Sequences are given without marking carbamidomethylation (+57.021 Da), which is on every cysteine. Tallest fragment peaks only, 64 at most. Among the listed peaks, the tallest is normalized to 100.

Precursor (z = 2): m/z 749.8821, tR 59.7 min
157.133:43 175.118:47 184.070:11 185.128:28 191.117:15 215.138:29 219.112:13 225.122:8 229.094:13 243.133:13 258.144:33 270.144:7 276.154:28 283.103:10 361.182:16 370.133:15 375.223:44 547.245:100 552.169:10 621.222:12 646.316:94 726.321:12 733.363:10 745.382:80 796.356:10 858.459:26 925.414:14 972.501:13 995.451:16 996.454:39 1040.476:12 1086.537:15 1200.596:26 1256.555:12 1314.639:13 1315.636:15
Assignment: AINNNNLVVGEADR
Probability: 0.99
Modifications: none | Mass error: -2.6 ppm | Intensity explained: 59% | Bond coverage: 10 of 13 | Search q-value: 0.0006 | Observed mass: 1497.750 Da | Order not shown by the fragments: A1-I2, G10-E11, A12-D13
Fragment annotation: 157.133 [a(2)], 175.118 [y(1)], 185.128 [b(2)], 229.094 [int NN], 361.182 [y(3)], 547.245 [y(5)], 646.316 [y(6)], 745.382 [y(7)], 858.459 [y(8)], 972.501 [y(9)], 1086.537 [y(10)], 1200.596 [y(11)], 1314.639 [y(12)], 1315.636 [y(12) isotope]

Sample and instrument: Digestion: trypsin. Acquired on Q Exactive.